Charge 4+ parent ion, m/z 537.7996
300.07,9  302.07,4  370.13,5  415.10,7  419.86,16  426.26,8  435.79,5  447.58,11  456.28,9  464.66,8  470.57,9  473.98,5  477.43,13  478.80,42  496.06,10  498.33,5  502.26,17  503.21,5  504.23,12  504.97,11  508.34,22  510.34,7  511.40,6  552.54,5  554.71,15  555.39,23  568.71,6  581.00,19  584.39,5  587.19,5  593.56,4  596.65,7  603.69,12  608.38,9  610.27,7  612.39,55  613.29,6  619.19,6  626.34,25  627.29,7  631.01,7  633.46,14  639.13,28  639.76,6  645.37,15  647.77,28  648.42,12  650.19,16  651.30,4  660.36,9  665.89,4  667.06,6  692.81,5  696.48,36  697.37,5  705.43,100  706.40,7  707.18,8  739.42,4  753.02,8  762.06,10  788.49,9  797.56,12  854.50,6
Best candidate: TLQLVALDADTINHPAQLSK
Probability correct: 99%
Bonds covered: 7 of 19; Stretches of unproven order: T1-L4, T11-K20
Interpreted peaks:
- b(4), 456.28
- y(10)^2, 554.71
- b(5), 555.39
- b(6)-H2O, 608.38
- y(11)^2, 612.39
- b(6), 626.34
- b(6)+i, 627.29
- y(12)^2, 647.77
- y(13)-H2O^2, 696.48
- y(13)^2, 705.43
- b(7), 739.42
- y(14)^2, 762.06
- y(15)^2, 797.56
- b(8), 854.50

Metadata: The study covers Mus musculus and Rattus norvegicus. Conditions of this sample: material: brain membrane fraction; treatment: affinity purification with anti-CAC1E; method: Orbitrap Elite, CID top10. Proteins were proteolysed with trypsin. Dissociation method: CID. Expect fragment mass errors of up to 0.5 m/z.